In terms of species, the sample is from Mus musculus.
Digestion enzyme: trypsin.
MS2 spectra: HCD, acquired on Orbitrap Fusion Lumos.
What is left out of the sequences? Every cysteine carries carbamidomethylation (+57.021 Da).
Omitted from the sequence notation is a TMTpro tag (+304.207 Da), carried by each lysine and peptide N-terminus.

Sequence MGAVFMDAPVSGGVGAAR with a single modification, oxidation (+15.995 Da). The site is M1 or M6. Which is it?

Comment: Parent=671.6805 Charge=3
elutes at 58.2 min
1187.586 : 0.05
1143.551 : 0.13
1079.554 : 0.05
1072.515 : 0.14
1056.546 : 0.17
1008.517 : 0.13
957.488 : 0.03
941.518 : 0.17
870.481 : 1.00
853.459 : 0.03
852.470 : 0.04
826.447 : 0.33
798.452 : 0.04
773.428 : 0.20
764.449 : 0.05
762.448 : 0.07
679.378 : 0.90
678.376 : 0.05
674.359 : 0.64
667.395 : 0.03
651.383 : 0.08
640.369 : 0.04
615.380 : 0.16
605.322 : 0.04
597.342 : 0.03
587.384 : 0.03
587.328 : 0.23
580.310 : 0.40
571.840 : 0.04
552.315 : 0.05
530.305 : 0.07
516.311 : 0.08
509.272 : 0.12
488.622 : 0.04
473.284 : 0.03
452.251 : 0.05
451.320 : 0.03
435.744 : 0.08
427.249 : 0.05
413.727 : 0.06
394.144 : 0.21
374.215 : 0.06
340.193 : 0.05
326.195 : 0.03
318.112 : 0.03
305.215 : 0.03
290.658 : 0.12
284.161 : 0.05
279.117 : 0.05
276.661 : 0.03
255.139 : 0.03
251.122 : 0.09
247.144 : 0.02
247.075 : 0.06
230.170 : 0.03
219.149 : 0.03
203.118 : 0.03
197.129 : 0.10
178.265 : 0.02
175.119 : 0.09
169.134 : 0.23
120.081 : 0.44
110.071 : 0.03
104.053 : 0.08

The ion evidence from b3 at 580.310, b4 at 679.378 and b5 at 826.447 matches a modified M1 and not a modification on M6. Site: M1. Peptide: M[+15.9949]GAVFMDAPVSGGVGAAR.

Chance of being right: 0.99
Fragment annotation: y1 (175.119); y4 (374.215); y5 (473.284); y6 (530.305); y7 (587.328); y8 (674.359); y9 (773.428); y10 (870.481); y10^2+ (435.744); y11 (941.518); y12 (1056.546); y13 (1187.586); b1 (452.251); b2 (509.272); b3 (580.310); b4 (679.378); b5 (826.447); b6 (957.488); b7 (1072.515); b8 (1143.551); y10-H2O (852.470); y10-NH3 (853.459); b3-CH4SO (516.311); b4-CH4SO (615.380); b5-CH4SO (762.448); b7-CH4SO (1008.517); b8-CH4SO (1079.554); a3 (552.315); a4 (651.383); a5 (798.452); PV-CO internal (169.134); PV internal (197.129); VF-CO internal (219.149); MD internal (247.075); VF internal (247.144); FM-CO internal (251.122); FM internal (279.117); PVS internal (284.161); MDA internal (318.112); FMD internal (394.144); immonium M (104.053); immonium F (120.081); cleaved tag (305.215)